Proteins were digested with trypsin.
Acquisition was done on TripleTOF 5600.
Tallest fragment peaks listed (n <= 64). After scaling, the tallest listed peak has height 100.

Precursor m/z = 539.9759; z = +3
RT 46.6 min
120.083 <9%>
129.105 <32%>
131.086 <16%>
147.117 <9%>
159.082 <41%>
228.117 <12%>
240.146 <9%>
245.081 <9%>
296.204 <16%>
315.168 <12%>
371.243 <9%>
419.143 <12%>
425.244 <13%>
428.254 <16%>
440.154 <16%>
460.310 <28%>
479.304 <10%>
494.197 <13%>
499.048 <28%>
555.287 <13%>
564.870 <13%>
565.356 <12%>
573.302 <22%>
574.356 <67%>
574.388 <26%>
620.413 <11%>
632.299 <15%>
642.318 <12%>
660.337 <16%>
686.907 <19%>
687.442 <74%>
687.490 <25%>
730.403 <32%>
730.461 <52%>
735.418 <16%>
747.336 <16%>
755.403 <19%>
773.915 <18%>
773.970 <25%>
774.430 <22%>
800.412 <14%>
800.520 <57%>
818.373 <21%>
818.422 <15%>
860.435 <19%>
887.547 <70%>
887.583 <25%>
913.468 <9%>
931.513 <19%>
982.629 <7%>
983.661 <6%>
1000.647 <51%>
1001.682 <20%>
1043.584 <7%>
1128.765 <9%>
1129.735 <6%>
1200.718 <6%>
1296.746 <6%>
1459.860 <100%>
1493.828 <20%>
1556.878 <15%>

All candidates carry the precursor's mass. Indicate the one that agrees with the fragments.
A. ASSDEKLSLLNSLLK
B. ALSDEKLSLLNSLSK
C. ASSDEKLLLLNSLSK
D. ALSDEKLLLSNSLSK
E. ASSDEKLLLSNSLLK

Candidate A. How many b and y ions does each candidate match? 15 for A, 2 for B, 10 for C, 2 for D and 12 for E.

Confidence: confident, 99%
Peaks accounted for: 129.105 y1-H2O, 131.086 a2, 147.117 y1, 159.082 b2, 245.081 internal DE, 315.168 internal LNS, 419.143 internal SSDE, 428.254 internal SLLN, 460.310 y4, 564.870 y10^2+, 574.356 y5, 686.907 y12^2+, 687.442 y6, 730.403 y13^2+, 773.915 y14^2+, 774.430 y14^2+ M+1, 800.520 y7, 818.373 b8, 887.547 y8, 913.468 b9-H2O, 982.629 y9-H2O, 1000.647 y9, 1128.765 y10, 1459.860 y13